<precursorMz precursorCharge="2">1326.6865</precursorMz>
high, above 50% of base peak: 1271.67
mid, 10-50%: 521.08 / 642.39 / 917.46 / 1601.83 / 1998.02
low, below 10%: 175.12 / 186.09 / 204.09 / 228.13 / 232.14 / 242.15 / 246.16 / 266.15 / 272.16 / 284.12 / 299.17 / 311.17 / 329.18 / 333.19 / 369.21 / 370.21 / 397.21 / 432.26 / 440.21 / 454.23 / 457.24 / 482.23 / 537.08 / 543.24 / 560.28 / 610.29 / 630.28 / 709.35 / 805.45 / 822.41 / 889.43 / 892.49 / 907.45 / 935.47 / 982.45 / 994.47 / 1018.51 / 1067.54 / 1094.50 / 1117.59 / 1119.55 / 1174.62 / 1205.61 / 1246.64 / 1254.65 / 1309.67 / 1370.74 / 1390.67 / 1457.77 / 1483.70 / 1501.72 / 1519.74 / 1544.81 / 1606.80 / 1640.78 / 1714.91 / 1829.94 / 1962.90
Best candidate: ANLASPTPADIGSSVPGPQSYPIVTGR - firm
Modified residues: none
Molecular formula: C116H186N32O39
Calculated monoisotopic mass: 2651.3555 Da
Mass error: +1.1 ppm
Bond coverage: 21 of 26
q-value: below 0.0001
Protein match: Paired box protein Pax-5 (PAX5, Q02548)
Residues: 279-305
Neutral mass: 2651.358 Da
Order taken from the database: A1-N2, P6-T7, P8-A9, P18-Q19, P22-I23
Fragment annotation: y1 at 175.12 | b2 at 186.09 | int NL at 228.13 | y2 at 232.14 | int LAS at 272.16 | int PAD at 284.12 | b3 at 299.17 | y3 at 333.19 | int LASP at 369.21 | b4 at 370.21 | int PADI at 397.21 | y4 at 432.26 | b5-NH3 at 440.21 | int PADIG at 454.23 | b5 at 457.24 | int PTPAD at 482.23 | int PGPQSY at 630.28 | y6 at 642.39 | y7 at 805.45 | y8 at 892.49 | y10 at 1117.59 | y11 at 1174.62 | y12-NH3 at 1254.65 | y12 at 1271.67 | y13 at 1370.74 | y14 at 1457.77 | y15 at 1544.81 | y16 at 1601.83 | y17 at 1714.91 | y18 at 1829.94 | y20 at 1998.02

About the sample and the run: The sample derives from Homo sapiens. Lysates click-reacted with TAMRA-biotin azide, streptavidin agarose enrichment, on-bead reduction, alkylation and trypsin digestion; nanoLC (50 cm PepMap, 155-min ACN gradient) on Orbitrap Fusion Lumos; Sequest HT search in Proteome Discoverer 2.2. Conditions of this sample: strain: OSU-CLL; material: cells; treatment: alkyne-tagged analog 19; time: 2 h; extract: click-chemistry biotin azide streptavidin pull-down, tryptic digest. Digestion was done with trypsin. MS instrument: Orbitrap Fusion Lumos | fragmentation: HCD.